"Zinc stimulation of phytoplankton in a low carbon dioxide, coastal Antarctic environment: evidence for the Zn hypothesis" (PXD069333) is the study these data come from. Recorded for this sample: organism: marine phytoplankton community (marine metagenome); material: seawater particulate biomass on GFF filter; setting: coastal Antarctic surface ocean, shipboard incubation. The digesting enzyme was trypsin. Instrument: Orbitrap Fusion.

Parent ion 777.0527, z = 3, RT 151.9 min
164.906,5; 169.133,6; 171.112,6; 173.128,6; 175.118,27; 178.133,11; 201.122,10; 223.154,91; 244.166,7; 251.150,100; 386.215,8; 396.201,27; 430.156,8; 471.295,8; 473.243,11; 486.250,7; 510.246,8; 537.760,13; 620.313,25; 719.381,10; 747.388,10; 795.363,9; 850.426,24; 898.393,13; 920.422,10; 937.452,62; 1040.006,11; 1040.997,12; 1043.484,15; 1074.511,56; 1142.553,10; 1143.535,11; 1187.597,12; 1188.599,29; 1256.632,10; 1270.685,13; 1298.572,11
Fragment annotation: 175.118 y1, 386.215 y3, 473.243 y4, 620.313 y5, 719.381 y6, 850.426 y7, 937.452 y8, 1074.511 y9, 537.760 y9^2, 1187.597 y10, 1040.006 y18^2, 251.150 b2, 1043.484 b9, 1142.553 b10, 920.422 y8-NH3, 396.201 b3-H2O, 223.154 a2, 173.128 internal SL-CO, 201.122 internal SL, 430.156 internal EAND
First choice: HLYSLEANDVIHSMVFSPNR
How sure: near certain
Molecular formula: C103H157N29O31S
Calculated monoisotopic mass: 2328.1321 Da
Precursor error: +1.8 ppm
Backbone bonds with an ion: 11 of 19
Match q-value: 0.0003
Order taken from the database: H1-L2, Y3-D9, P18-N19